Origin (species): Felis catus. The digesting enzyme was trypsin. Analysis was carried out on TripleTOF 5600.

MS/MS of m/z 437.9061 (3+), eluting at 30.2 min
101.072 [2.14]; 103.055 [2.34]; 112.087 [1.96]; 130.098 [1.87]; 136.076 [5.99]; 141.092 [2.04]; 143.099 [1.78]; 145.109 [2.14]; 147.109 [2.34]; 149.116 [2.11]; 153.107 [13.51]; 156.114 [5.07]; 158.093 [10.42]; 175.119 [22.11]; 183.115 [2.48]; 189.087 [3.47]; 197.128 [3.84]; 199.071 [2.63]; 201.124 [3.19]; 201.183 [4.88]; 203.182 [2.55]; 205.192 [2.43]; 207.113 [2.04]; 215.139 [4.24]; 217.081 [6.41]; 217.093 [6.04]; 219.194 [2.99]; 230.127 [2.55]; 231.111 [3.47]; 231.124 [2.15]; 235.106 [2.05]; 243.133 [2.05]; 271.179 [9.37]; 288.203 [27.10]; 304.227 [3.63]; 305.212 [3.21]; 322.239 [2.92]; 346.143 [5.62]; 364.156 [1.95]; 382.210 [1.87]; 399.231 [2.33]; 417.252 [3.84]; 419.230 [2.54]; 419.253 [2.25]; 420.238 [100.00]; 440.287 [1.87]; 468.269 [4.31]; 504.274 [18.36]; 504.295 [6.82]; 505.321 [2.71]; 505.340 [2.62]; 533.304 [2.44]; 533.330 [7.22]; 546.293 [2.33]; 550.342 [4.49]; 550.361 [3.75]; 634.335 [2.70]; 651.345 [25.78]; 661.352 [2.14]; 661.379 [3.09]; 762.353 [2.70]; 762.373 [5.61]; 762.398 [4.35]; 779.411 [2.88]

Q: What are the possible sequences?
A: [iTRAQ8plex]-DLQFSEIR, 0.99

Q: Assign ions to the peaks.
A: {"b1+": 420.238, "y2+": 288.203, "y5+": 651.345, "y1+": 175.119, "y4+": 504.274, "y1-NH3+": 158.093, "y2-NH3+": 271.179, "b2+": 533.330, "int. SE": 217.081, "y6-NH3+": 762.373, "int. EI-CO": 215.139, "y3+": 417.252, "int. SE-CO": 189.087, "tag ion": 305.212, "b3+": 661.379, "y6+": 779.411, "a2+": 505.321, "int. SE-H2O": 199.071, "y3-H2O+": 399.231, "immonium Q": 101.072, "int. EI": 243.133, "int. FS": 235.106, "int. FS-CO": 207.113, "immonium R-NH3": 112.087}

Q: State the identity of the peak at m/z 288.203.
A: The peak at m/z 288.203 is assigned to y2+, which represents the last 2 residues (IR), charge 1+.